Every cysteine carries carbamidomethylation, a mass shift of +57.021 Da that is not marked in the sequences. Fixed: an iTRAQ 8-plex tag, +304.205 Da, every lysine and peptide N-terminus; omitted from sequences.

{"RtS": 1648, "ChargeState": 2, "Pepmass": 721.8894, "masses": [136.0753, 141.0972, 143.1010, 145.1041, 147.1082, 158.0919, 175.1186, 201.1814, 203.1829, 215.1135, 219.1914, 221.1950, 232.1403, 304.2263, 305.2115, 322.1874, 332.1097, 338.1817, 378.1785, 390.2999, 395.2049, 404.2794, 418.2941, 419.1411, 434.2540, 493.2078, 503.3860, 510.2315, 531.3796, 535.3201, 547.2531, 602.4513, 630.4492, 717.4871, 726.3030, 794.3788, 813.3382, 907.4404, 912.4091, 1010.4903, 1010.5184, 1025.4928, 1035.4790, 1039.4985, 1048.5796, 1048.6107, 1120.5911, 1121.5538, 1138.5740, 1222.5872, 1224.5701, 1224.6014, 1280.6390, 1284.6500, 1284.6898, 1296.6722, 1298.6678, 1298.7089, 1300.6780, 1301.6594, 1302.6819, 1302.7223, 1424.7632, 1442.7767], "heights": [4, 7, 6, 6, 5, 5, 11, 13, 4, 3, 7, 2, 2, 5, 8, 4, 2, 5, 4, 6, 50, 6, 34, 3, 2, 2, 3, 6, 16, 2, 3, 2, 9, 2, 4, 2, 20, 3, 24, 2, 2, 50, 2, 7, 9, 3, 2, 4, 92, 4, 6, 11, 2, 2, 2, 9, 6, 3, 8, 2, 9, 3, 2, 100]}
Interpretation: LLVSSEDYGR
Estimated confidence: 99%
PTMs: only the fixed ones
Elemental formula: C56[13C]7H103N16[15N]O21
Monoisotopic mass: 1441.7720 Da
Mass error: -5.3 ppm
Bond coverage: 8 of 9
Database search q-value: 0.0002
Source protein: Spectrin alpha, non-erythrocytic 1 (SPTAN1, A0ABI8AFI9)
Neutral mass: 1441.764 Da
Order not fixed by the main ion series: S5-E6
Assigned peaks:
| m/z | ion |
|---|---|
| 136.0753 | immonium Y |
| 158.0919 | y1-NH3 |
| 175.1186 | y1 |
| 215.1135 | y2-NH3 |
| 232.1403 | y2 |
| 305.2115 | cleaved tag |
| 332.1097 | int(SED) |
| 378.1785 | y3-NH3 |
| 390.2999 | a1 |
| 395.2049 | y3 |
| 418.2941 | b1 |
| 419.1411 | int(SSED) |
| 493.2078 | y4-NH3 |
| 503.3860 | a2 |
| 510.2315 | y4 |
| 531.3796 | b2 |
| 602.4513 | a3 |
| 630.4492 | b3 |
| 717.4871 | b4 |
| 726.3030 | y6 |
| 813.3382 | y7 |
| 912.4091 | y8 |
| 1025.4928 | y9 |
| 1048.5796 | b7 |
| 1442.7767 | parent |

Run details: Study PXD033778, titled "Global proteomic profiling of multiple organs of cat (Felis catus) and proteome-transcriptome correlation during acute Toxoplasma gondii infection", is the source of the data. Organism: Felis catus. Recorded for this sample: time: 7 days post-infection. The protease used was trypsin. Acquired on TripleTOF 5600.